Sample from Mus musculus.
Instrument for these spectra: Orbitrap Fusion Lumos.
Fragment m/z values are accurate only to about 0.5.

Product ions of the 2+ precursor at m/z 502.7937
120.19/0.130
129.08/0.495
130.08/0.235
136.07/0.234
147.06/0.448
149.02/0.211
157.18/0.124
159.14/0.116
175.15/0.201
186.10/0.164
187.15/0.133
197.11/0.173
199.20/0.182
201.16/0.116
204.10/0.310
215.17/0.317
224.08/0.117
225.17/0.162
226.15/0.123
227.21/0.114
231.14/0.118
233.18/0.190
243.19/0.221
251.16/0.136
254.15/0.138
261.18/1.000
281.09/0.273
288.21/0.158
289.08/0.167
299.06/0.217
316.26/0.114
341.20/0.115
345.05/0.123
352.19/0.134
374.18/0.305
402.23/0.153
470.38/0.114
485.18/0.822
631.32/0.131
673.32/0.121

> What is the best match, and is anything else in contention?
#1 [+42.0106]-LFAEKINK (prob. 0.85)
#2 LFAEK[+42.0106]INK (prob. 0.10)

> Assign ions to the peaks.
{"120.19": "Imm-F", "129.08": "y1-H2O", "147.06": "y1", "261.18": "y2", "316.26": "y5²⁺ or b5²⁺", "374.18": "y3 or b3", "485.18": "b4-H2O or y4-NH3", "631.32": "y5 or b5"}

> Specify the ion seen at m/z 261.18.
The peak at m/z 261.18 belongs to y2, i.e. the last 2 residues (NK), charge 1+.

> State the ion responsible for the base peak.
m/z 261.18 is assigned as y2, that is, the last 2 residues (NK), charge 1+.

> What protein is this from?
Protein flightless-1 homolog (Flii, Q9JJ28), residues 674 to 681.

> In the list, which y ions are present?
y1 and y2.